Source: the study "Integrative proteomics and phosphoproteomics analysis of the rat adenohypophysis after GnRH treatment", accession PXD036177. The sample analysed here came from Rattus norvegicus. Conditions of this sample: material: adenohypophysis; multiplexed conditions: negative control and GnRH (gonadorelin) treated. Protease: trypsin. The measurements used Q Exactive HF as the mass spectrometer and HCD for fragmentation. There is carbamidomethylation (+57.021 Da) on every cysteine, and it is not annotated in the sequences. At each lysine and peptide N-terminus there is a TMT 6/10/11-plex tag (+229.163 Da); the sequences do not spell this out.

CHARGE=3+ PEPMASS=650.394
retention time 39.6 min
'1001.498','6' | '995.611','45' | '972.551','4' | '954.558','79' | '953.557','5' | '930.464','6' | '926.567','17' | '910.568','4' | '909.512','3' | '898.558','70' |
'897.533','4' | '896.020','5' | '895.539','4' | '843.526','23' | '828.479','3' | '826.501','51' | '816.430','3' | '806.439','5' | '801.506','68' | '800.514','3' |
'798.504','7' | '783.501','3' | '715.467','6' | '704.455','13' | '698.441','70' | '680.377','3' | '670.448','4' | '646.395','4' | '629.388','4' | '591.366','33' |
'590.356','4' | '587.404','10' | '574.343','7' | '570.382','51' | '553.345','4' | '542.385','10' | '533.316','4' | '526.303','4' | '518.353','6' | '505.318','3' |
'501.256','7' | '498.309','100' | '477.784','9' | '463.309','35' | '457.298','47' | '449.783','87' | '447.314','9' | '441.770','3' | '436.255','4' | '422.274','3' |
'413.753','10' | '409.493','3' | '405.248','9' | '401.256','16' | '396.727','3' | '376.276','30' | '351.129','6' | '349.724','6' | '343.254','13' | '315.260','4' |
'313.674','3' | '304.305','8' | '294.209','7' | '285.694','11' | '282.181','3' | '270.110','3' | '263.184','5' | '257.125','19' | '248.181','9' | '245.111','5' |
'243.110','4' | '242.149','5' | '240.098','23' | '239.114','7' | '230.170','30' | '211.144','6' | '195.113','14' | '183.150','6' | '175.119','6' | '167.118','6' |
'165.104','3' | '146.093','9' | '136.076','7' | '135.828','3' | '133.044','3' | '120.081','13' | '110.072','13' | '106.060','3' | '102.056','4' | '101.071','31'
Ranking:
1) INLQQQPPPLQSK, very high
PTMs: only the fixed ones
Formula: C82[13C]8H151N21[15N]2O24
Cleavages seen: 12 of 12
Protein match: TOX high mobility group box family member 4 (Tox4, Q99PM1)
Location: 480-492
Protein's organism: Rattus norvegicus
Observed mass: 1948.160 Da
Stretches of unproven order: none
What each peak is: Imm-Q 101.071 | internal-PP-CO 167.118 | internal-PL-CO 183.150 | internal-PP 195.113 | internal-PL 211.144 | whole tag 230.170 | internal-LQ 242.149 | internal-QQ 257.125 | a1 315.260 | b1 343.254 | y1 376.276 | y5^2 401.256 | internal-PPPL 405.248 | internal-PPLQ 436.255 | y6^2 449.783 | b2 457.298 | y2 463.309 | y7^2 498.309 | a3 542.385 | b3 570.382 | y3-NH3 574.343 | y3 591.366 | a4 670.448 | b4 698.441 | y4 704.455 | y5-H2O 783.501 | a5 798.504 | y5 801.506 | b5 826.501 | y6 898.558 | a6 926.567 | b6 954.558 | y7 995.611